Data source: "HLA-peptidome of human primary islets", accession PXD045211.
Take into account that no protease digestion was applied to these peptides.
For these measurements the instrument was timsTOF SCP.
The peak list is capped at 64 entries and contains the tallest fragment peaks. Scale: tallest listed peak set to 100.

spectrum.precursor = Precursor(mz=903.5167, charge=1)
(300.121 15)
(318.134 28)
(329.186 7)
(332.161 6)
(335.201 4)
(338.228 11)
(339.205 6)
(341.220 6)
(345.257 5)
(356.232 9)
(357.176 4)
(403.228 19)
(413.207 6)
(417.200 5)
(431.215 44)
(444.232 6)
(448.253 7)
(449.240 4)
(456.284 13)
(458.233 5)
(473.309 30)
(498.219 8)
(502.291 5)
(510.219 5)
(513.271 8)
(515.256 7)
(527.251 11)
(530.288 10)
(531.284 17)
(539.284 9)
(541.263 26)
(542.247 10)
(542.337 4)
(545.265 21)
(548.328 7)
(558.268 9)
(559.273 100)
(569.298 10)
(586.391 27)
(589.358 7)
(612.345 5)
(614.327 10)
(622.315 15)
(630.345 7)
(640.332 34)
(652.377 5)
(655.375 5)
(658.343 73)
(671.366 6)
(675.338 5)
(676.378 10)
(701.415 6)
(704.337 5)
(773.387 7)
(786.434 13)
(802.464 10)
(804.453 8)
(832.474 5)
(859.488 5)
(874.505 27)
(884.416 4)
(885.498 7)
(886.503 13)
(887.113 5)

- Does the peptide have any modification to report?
  No modifications to list.

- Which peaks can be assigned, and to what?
  318.134: b3 | 341.220: int(IQV) | 345.257: y3 | 356.232: int(QVK) | 357.176: int(DIQ) | 413.207: b4-H2O | 431.215: b4 | 456.284: y4-NH3 | 473.309: y4 | 531.284: a5 | 541.263: b5-H2O | 542.247: b5-NH3 | 559.273: b5 | 586.391: y5 | 630.345: a6 | 640.332: b6-H2O | 658.343: b6 | 701.415: y6 | 786.434: b7 | 802.464: y7 | 885.498: precursor-H2O | 886.503: precursor-NH3

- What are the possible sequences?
  TTDIQVKV
Confidence in the match: 0.99

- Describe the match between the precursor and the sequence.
  Theoretical m/z = 903.5146, thus error = +2.4 ppm.

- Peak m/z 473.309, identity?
  The ion y4 accounts for m/z 473.309: the last 4 residues (QVKV), charge 1+.